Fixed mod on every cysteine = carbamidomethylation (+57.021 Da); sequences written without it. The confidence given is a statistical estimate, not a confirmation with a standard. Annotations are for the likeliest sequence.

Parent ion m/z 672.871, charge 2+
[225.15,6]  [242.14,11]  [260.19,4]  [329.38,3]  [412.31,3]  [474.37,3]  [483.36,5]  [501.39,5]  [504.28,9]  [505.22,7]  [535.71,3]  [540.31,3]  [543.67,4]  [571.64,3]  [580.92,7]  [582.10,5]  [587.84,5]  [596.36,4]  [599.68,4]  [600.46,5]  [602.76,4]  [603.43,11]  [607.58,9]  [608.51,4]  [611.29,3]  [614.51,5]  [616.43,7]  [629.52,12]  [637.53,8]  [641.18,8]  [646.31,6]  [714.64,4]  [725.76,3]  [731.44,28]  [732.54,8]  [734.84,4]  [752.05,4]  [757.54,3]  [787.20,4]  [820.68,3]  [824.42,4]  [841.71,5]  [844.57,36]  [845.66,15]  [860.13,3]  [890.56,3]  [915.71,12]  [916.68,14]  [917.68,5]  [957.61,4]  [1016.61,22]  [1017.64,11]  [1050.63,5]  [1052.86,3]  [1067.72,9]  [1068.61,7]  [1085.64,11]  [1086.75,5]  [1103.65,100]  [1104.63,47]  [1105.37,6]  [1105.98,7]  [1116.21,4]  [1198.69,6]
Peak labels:
ion	m/z
b2-NH3	225.15
b2	242.14
y2	260.19
b3	329.38
b4-H2O	412.31
b5-H2O	483.36
b5	501.39
y4	504.28
b6-H2O	596.36
y5	603.43
y11-H2O 2+	607.58
b6	614.51
y11 2+	616.43
y6	731.44
y6 isotope	732.54
b8-NH3	824.42
y7	844.57
y7 isotope	845.66
y8	915.71
y9	1016.61
y9 isotope	1017.64
b10-H2O	1067.72
b10	1085.64
b10 isotope	1086.75
y10	1103.65
y10 isotope	1104.63
b11	1198.69
Best match: LQSTALQVDELK
Conf.: 0.99
PTMs: none
Elemental formula: C58H101N15O21
Theoretical neutral mass: 1343.7296 Da
Matched intensity: 68%
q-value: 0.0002
Protein match: Dynein axonemal heavy chain 17 (DNAH17, A0A8V1ALF6)
Position in protein: 3042-3053
Measured neutral mass: 1343.727 Da

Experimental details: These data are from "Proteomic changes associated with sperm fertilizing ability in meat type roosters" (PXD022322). Organism(s): Gallus gallus. Conditions of this sample: material: spermatozoa. Peptides were generated by digestion with trypsin. These spectra were measured on LTQ Orbitrap Velos. MS2 resolution: low (0.5 m/z tolerance).